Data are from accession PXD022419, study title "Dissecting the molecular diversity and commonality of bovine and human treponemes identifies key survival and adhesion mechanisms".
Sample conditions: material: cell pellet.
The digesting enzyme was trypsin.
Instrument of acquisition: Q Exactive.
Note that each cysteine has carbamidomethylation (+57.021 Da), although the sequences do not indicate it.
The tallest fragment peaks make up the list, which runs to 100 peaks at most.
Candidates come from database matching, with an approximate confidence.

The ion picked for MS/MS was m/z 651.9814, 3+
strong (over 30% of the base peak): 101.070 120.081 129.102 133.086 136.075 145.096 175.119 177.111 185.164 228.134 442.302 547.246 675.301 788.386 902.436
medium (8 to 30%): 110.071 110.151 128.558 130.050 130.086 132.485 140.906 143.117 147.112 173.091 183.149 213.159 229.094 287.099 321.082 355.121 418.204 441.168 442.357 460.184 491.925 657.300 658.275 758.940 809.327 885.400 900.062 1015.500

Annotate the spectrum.
y1 = 175.119, y3 = 418.204, y4 = 547.246, y5 = 675.301, y6 = 788.386, y7 = 902.436, y8 = 1015.500, b2 = 173.091, y5-H2O = 657.300, y5-NH3 = 658.275, y7-NH3 = 885.400, b5-H2O = 441.168, a2 = 145.096, internal IN = 228.134, internal GND = 287.099, Q immonium = 101.070, F immonium = 120.081, Y immonium = 136.075

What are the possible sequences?
  TAGNDYFGIINLQENER, 0.99

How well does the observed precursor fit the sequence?
From the calculated m/z, 651.9815, an error of -0.2 ppm follows.

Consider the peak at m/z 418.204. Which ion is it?
m/z 418.204 = y3; the last 3 residues (NER), charge 1+.

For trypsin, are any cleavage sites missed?
Zero.

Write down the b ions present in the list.
b2.